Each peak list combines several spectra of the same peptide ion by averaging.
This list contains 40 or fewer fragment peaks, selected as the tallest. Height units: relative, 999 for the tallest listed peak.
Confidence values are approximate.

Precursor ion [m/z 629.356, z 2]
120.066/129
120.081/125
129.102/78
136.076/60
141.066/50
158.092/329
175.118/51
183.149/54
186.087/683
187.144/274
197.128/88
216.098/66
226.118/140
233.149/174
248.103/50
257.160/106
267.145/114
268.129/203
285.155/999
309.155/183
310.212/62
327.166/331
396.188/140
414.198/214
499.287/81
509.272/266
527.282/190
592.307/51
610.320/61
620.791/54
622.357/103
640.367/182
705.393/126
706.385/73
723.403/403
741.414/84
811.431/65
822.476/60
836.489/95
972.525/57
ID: NAVPTQSILTIT
Match confidence: 0.90
Modifications: none | Cleavages seen: 5 of 11 | Taxon: Escherichia coli
Fragment assignments:
b3	285.155
b2	186.087
internal PTQ	327.166
a2	158.092
internal PTQS	414.198
b3-NH3	268.129
internal PTQSI	527.282
internal PTQ-H2O	309.155
internal PTQSIL	640.367
y2	233.149
y1	120.066
b3-H2O	267.145
a3	257.160
internal VP	197.128
internal QS	216.098
b8	811.431

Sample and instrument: Material from Escherichia coli was analysed. Precursors were fragmented using HCD.